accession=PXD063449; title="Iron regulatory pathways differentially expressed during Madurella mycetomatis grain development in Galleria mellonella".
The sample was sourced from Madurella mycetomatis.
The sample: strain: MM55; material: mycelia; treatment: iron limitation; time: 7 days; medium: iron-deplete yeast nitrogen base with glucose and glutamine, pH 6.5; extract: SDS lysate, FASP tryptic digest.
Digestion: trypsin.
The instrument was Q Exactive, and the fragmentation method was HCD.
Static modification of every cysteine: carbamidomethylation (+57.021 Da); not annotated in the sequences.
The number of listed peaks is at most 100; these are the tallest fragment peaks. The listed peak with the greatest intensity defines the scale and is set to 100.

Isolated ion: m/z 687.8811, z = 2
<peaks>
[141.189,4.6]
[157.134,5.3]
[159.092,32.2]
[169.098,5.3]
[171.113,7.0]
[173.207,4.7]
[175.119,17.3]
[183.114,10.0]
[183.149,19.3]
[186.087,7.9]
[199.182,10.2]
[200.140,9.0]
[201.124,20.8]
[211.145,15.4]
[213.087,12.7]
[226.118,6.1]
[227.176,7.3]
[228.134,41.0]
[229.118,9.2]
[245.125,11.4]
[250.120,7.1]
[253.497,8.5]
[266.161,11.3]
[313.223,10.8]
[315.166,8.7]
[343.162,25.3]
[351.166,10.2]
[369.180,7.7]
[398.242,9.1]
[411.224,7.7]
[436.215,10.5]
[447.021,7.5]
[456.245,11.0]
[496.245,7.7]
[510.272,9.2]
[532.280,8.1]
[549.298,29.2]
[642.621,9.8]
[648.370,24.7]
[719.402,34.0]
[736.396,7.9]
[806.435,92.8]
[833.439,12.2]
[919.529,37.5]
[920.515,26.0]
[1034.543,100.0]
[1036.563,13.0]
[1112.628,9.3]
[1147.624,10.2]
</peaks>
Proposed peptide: GGLIDLSAVLSSSR [0.99]
Monoisotopic mass: 1373.7514 Da | Matched intensity: 61% | Backbone bonds with an ion: 9 of 13 | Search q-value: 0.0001 | Protein match: chitin synthase (MMYC01_202224, A0A175WDN4) | Taxon: Madurella mycetomatis | Measured neutral mass: 1373.748 Da | Residues the ladder does not order: G1-L3
Interpreted peaks: 175.119 (y_1+), 436.215 (y_4+), 549.298 (y_5+), 648.370 (y_6+), 719.402 (y_7+), 806.435 (y_8+), 919.529 (y_9+), 1034.543 (y_10+), 1147.624 (y_11+), 228.134 (b_3+), 456.245 (b_5+), 245.125 (y_2-NH3+), 532.280 (y_5-NH3+), 200.140 (a_3+), 171.113 (internal GL), 183.114 (internal LS-H2O), 199.182 (internal LI-CO), 201.124 (internal LS), 227.176 (internal LI), 229.118 (internal ID)